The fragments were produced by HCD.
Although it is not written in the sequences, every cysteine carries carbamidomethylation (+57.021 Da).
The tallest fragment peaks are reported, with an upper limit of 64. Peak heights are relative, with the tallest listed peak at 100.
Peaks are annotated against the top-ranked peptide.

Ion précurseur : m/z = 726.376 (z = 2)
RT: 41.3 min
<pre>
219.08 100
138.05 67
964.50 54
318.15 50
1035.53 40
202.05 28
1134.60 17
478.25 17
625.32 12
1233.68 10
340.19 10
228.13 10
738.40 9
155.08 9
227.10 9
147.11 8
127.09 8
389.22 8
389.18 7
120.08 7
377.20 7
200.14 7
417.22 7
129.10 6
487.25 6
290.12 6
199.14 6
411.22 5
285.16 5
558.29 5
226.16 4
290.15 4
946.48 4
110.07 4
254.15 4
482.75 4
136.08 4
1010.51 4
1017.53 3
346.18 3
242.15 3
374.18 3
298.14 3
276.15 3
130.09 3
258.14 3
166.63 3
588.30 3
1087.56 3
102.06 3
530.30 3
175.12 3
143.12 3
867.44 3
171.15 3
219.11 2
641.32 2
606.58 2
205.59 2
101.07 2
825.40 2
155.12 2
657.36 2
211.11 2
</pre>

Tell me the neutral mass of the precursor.
Subtract 1.00728 from the m/z and multiply the result by 2: 1450.737 Da.

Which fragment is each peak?
mz,ion
147.11,y1
276.15,y2
377.20,y3
478.25,y4
625.32,y5
738.40,y6
867.44,y7
964.50,y8
482.75,y8++
1035.53,y9
1134.60,y10
1233.68,y11
219.08,b2
318.15,b3
417.22,b4
129.10,y1-H2O
130.09,y1-NH3
258.14,y2-H2O
946.48,y8-H2O
1017.53,y9-H2O
155.08,b2-CH4SO
254.15,b3-CH4SO
290.15,a3
389.22,a4
171.15,internal-VV-CO
199.14,internal-VV
227.10,internal-PE
298.14,internal-APE
340.19,internal-PEL
346.18,internal-M[Oxidation]VV
411.22,internal-APEL
487.25,internal-PELF
588.30,internal-PELFT
102.06,immonium E
120.08,immonium F

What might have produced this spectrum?
AM[Oxidation]VVAPELFTTEK (prob. 99%)

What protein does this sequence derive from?
Glycogen debranching enzyme (AGL, P35573), residues 1384 to 1396.

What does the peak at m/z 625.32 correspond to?
The annotation at m/z 625.32 is y5, which stands for the last 5 residues (FTTEK), charge 1+.

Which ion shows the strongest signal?
m/z 219.08 is due to b2, that is, the first 2 residues (AM), charge 1+.